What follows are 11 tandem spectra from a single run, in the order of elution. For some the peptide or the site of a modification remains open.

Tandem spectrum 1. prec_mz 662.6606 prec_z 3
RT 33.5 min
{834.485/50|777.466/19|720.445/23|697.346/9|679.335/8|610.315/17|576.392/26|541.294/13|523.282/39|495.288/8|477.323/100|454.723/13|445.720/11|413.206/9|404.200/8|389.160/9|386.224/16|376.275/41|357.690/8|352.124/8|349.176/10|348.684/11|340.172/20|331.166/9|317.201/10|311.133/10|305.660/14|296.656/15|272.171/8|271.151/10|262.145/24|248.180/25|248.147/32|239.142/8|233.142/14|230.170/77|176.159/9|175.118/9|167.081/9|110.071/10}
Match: (tmt)-SS(ph)HSSQTQGGGSVTK(tmt)
Estimated probability: 0.45
Other possibilities: (tmt)-SSHS(ph)SQTQGGGSVTK(tmt) (0.45); (tmt)-S(ph)SHSSQTQGGGSVTK(tmt) (0.05)
The fragments leave the site open.
Organism: Homo sapiens
Explained peaks, assuming the first: 110.071 -> H immonium, 230.170 -> cleaved tag, 262.145 -> b(3)-H3PO4++, 305.660 -> b(4)-H3PO4++, 311.133 -> b(3)++, 317.201 -> b(1), 349.176 -> b(5)-H3PO4++, 376.275 -> y(1), 386.224 -> b(2)-H3PO4, 389.160 -> b(5)-H2O++, 413.206 -> b(6)-H3PO4++, 477.323 -> y(2), 523.282 -> b(3)-H3PO4, 576.392 -> y(3), 610.315 -> b(4)-H3PO4, 697.346 -> b(5)-H3PO4, 720.445 -> y(5), 777.466 -> y(6), 834.485 -> y(7)

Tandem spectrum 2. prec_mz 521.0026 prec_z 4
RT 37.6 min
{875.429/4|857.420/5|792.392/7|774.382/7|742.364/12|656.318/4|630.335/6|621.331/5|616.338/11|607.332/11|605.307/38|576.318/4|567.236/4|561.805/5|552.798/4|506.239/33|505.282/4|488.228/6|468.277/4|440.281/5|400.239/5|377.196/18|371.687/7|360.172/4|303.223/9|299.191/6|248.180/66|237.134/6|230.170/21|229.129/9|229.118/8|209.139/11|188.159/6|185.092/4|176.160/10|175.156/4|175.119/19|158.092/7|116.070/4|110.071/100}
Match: (tmt)-ARSTSATDT(ph)HHVEMAR with an M+2 precursor
Estimated probability: 0.20
Other possibilities: (tmt)-ARSTS(ph)ATDTHHVEMAR with an M+2 precursor (0.20); (tmt)-ARSTSAT(ph)DTHHVEMAR with an M+2 precursor (0.15); (tmt)-ARS(ph)TSATDTHHVEMAR with an M+2 precursor (0.15)
The fragments leave the site open.
Explained peaks, assuming the first: 110.071 -> H immonium, 158.092 -> y(1)-NH3, 175.119 -> y(1), 209.139 -> internal-HV-CO, 229.118 -> internal-VE, 229.129 -> y(2)-NH3, 230.170 -> cleaved tag, 237.134 -> internal-HV, 360.172 -> y(3)-NH3, 371.687 -> y(6)++, 377.196 -> y(3), 440.281 -> b(2)-NH3, 488.228 -> y(4)-H2O, 506.239 -> y(4), 605.307 -> y(5), 742.364 -> y(6)

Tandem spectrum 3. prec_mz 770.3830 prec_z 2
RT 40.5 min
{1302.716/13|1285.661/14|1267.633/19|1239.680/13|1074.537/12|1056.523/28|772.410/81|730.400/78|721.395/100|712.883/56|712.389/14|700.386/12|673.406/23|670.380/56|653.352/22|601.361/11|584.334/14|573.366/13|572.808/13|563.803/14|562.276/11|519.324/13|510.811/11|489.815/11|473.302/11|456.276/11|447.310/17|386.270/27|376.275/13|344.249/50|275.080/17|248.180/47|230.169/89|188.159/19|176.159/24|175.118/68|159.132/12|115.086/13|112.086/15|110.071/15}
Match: (tmt)-RSQS(ph)PINC(cam)IR
Estimated probability: 0.65
Explained peaks: 112.086 -> R-NH3 immonium, 175.118 -> y(1), 230.169 -> cleaved tag, 275.080 -> internal-NC(cam), 386.270 -> b(1), 456.276 -> b(2)-NH3, 473.302 -> b(2), 562.276 -> y(4), 573.366 -> a(3), 584.334 -> b(3)-NH3, 601.361 -> b(3), 670.380 -> b(4)-H3PO4, 721.395 -> precursor-H3PO4++, 772.410 -> y(6), 1056.523 -> y(9)-H3PO4

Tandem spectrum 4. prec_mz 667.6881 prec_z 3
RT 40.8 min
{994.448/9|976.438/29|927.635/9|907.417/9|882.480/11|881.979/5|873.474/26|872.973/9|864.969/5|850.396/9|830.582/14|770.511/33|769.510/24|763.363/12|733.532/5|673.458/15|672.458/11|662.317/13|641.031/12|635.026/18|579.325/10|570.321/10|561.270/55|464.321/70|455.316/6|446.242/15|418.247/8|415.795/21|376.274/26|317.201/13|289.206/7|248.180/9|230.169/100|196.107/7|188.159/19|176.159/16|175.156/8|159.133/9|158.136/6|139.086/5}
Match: (tmt)-SEDTTSGS(ph)PPK(tmt)K(tmt)
Estimated probability: 0.99
Intensity explained: 63%
Bond coverage: 11 of 11
Organism: Homo sapiens
Explained peaks: 230.169 -> cleaved tag, 289.206 -> a(1), 317.201 -> b(1), 376.274 -> y(1), 415.795 -> y(3)++, 418.247 -> a(2), 446.242 -> b(2), 455.316 -> internal-PK(tmt), 464.321 -> y(4)++, 561.270 -> b(3), 635.026 -> precursor-H3PO4+++, 662.317 -> b(4), 733.532 -> y(2), 763.363 -> b(5), 830.582 -> y(3), 850.396 -> b(6), 907.417 -> b(7), 927.635 -> y(4), 976.438 -> b(8)-H3PO4

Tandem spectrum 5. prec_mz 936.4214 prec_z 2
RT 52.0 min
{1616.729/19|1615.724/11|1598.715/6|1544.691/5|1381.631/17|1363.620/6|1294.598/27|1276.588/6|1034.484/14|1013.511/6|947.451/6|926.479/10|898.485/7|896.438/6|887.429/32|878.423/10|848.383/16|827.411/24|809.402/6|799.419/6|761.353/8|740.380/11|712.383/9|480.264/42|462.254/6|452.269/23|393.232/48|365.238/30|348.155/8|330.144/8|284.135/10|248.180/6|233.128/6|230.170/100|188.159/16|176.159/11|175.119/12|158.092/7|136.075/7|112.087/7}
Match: (tmt)-YSPYSVSGSGSTAGS(ph)R
Estimated probability: 0.30
Other possibilities: (tmt)-YSPYSVSGS(ph)GSTAGSR (0.25); (tmt)-YSPYSVSGSGS(ph)TAGSR (0.20); (tmt)-YSPYSVSGSGST(ph)AGSR (0.15)
The fragments leave the site open.
Organism: Homo sapiens
Explained peaks, assuming the first: 112.087 -> R-NH3 immonium, 136.075 -> Y immonium, 158.092 -> y(1)-NH3, 175.119 -> y(1), 230.170 -> cleaved tag, 330.144 -> internal-SPY-H2O, 348.155 -> internal-SPY, 365.238 -> a(1), 393.232 -> b(1), 452.269 -> a(2), 462.254 -> b(2)-H2O, 480.264 -> b(2), 712.383 -> a(4), 740.380 -> b(4), 761.353 -> y(9)-H3PO4, 799.419 -> a(5), 809.402 -> b(5)-H2O, 827.411 -> b(5), 848.383 -> y(10)-H3PO4, 887.429 -> precursor-H3PO4++, 898.485 -> a(6), 926.479 -> b(6), 947.451 -> y(11)-H3PO4, 1013.511 -> b(7), 1034.484 -> y(12)-H3PO4, 1294.598 -> y(14)-H3PO4, 1381.631 -> y(15)-H3PO4

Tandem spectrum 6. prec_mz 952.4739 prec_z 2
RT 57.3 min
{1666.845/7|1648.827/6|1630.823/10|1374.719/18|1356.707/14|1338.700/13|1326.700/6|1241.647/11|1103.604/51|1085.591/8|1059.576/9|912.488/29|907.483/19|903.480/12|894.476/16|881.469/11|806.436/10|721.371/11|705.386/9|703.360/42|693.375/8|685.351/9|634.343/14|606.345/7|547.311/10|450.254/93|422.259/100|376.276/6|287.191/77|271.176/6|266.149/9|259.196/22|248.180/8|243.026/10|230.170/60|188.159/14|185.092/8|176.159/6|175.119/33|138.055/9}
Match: (tmt)-GYPSS(ph)PVTTASGTTLR
Estimated probability: 0.90
Other possibilities: (tmt)-GYPS(ph)SPVTTASGTTLR (0.10)
The fragments leave the site open.
Intensity explained: 72%
Bond coverage: 9 of 15
Organism: Homo sapiens
Explained peaks, assuming the first: 175.119 -> y(1), 185.092 -> internal-PS, 230.170 -> cleaved tag, 259.196 -> a(1), 271.176 -> y(2)-NH3, 287.191 -> b(1), 422.259 -> a(2), 450.254 -> b(2), 547.311 -> b(3), 606.345 -> a(4), 634.343 -> b(4), 703.360 -> b(5)-H3PO4, 705.386 -> y(7), 806.436 -> y(8), 903.480 -> precursor-H3PO4++, 907.483 -> y(9), 1085.591 -> y(11)-H2O, 1103.604 -> y(11), 1356.707 -> y(14)-H3PO4

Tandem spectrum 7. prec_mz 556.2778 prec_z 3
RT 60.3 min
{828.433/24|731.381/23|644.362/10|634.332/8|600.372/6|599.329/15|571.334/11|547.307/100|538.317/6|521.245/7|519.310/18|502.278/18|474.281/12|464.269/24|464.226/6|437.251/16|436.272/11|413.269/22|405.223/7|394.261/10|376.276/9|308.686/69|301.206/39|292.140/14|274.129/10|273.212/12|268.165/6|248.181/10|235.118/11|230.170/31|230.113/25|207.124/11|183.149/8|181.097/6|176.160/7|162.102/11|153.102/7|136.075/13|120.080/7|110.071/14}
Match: (tmt)-AYT(ph)PPPPLGPHPN
Estimated probability: 0.99
Intensity explained: 64%
Bond coverage: 8 of 12
Organism: Homo sapiens
Explained peaks: 110.071 -> H immonium, 136.075 -> Y immonium, 207.124 -> internal-PH-CO, 230.113 -> y(2), 230.170 -> cleaved tag, 235.118 -> internal-PH, 268.165 -> internal-PLG, 273.212 -> a(1), 292.140 -> internal-GPH, 301.206 -> b(1), 405.223 -> internal-LGPH, 436.272 -> a(2), 464.226 -> y(4), 464.269 -> b(2), 502.278 -> internal-PLGPH, 521.245 -> y(5), 547.307 -> b(3)-H3PO4, 599.329 -> internal-PPLGPH, 634.332 -> y(6), 644.362 -> b(4)-H3PO4, 731.381 -> y(7), 828.433 -> y(8)

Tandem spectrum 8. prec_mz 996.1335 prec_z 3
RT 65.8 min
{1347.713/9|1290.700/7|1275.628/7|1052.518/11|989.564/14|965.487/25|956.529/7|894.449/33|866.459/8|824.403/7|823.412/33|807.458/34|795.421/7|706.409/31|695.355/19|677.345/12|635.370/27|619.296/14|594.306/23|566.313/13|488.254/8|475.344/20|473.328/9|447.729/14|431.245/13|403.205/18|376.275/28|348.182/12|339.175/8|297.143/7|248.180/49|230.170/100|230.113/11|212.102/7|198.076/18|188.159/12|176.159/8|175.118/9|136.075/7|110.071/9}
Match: (tmt)-GGSYTQAASSDSAQGSDVS(ph)LTAC(cam)K(tmt)V with an M+1 precursor
Estimated probability: 0.80
Other possibilities: (tmt)-GGSYTQAASSDSAQGS(ph)DVSLTAC(cam)K(tmt)V with an M+1 precursor (0.10)
The fragments leave the site open.
Organism: Homo sapiens
Explained peaks, assuming the first: 136.075 -> Y immonium, 212.102 -> internal-TQ-H2O, 230.113 -> internal-TQ, 230.170 -> cleaved tag, 431.245 -> b(3), 475.344 -> y(2), 566.313 -> a(4), 594.306 -> b(4), 635.370 -> y(3), 677.345 -> b(5)-H2O, 695.355 -> b(5), 706.409 -> y(4), 795.421 -> a(6), 807.458 -> y(5), 823.412 -> b(6), 866.459 -> a(7), 894.449 -> b(7), 965.487 -> b(8), 989.564 -> y(7)-H3PO4, 1052.518 -> b(9), 1290.700 -> y(10)-H3PO4, 1347.713 -> y(11)-H3PO4

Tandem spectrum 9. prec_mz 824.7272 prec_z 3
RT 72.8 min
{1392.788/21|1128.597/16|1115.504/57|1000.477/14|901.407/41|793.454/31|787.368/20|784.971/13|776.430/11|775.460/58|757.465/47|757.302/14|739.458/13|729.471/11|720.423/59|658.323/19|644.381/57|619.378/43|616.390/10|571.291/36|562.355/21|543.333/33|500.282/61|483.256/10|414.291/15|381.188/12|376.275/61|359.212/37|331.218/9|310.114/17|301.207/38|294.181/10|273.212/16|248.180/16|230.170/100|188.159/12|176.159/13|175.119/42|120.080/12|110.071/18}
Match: (tmt)-EPN(deam)S(ph)ENVDISSGGGVTGWK(tmt)
Estimated probability: 0.80
Explained peaks: 230.170 -> cleaved tag, 331.218 -> a(1), 359.212 -> b(1), 376.275 -> y(1), 562.355 -> y(2), 571.291 -> b(3), 619.378 -> y(3), 720.423 -> y(4)

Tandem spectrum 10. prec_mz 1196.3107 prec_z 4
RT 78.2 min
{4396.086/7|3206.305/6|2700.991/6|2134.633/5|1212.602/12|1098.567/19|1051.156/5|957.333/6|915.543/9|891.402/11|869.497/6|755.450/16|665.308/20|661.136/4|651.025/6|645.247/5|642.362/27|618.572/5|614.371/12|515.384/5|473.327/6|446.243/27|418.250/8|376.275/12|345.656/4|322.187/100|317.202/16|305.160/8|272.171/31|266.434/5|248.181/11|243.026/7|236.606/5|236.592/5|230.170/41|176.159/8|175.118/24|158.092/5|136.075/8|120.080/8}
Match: (tmt)-SEPVINNDNPLESNDEK(tmt)EGQEATC(cam)S(ph)RPQIVPEPMDFR with an M+2 precursor
Estimated probability: 0.30
Other possibilities: (tmt)-SEPVINNDNPLES(ph)NDEK(tmt)EGQEATC(cam)SRPQIVPEPMDFR with an M+2 precursor (0.25); (tmt)-SEPVINNDNPLESNDEK(tmt)EGQEAT(ph)C(cam)SRPQIVPEPMDFR with an M+2 precursor (0.15); (tmt)-SEPVINNDNPLES(ph)N(deam)DEK(tmt)EGQEATC(cam)SRPQIVPEPMDFR with an M+1 precursor (0.10)
Organism: Homo sapiens
Explained peaks, assuming the first: 120.080 -> F immonium, 158.092 -> y(1)-NH3, 175.118 -> y(1), 230.170 -> cleaved tag, 305.160 -> y(2)-NH3, 317.202 -> b(1), 322.187 -> y(2), 418.250 -> a(2), 446.243 -> b(2), 614.371 -> a(4), 642.362 -> b(4), 665.308 -> y(5), 755.450 -> b(5), 869.497 -> b(6), 891.402 -> y(7), 1098.567 -> b(8), 1212.602 -> b(9)

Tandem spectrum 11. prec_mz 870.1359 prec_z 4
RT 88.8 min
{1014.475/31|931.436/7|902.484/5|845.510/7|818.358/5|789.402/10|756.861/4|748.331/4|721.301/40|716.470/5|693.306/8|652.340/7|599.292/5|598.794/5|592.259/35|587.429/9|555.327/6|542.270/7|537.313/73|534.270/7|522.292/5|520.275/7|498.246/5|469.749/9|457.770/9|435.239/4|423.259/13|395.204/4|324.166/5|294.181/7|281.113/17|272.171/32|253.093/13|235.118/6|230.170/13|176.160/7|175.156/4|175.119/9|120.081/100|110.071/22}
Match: (tmt)-SC(cam)DEPLT(ph)PPPHS(ph)PTSMLQLIHDPVS(ph)PR
Estimated probability: 0.60
Other possibilities: (tmt)-SC(cam)DEPLT(ph)PPPHSPTS(ph)MLQLIHDPVS(ph)PR (0.10); (tmt)-SC(cam)DEPLT(ph)PPPHSPT(ph)SMLQLIHDPVS(ph)PR (0.05); (tmt)-SC(cam)DEPLTPPPHS(ph)PTS(ph)MLQLIHDPVS(ph)PR (0.05)
The fragments leave the site open.
Explained peaks, assuming the first: 110.071 -> H immonium, 175.119 -> y(1), 230.170 -> cleaved tag, 235.118 -> internal-PH, 253.093 -> internal-HD, 272.171 -> y(2), 395.204 -> y(7)-H3PO4++, 537.313 -> y(5)-H3PO4, 592.259 -> b(3), 652.340 -> y(6)-H3PO4, 693.306 -> a(4), 721.301 -> b(4), 789.402 -> y(7)-H3PO4, 818.358 -> b(5), 902.484 -> y(8)-H3PO4, 931.436 -> b(6), 1014.475 -> b(7)-H3PO4

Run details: This sample is of Homo sapiens origin. Recorded for this sample: strain: KKU-213; material: biliary tract cancer cells; extract: IMAC phosphopeptide enrichment. Digestion was done with trypsin. The instrument in this experiment was Q Exactive.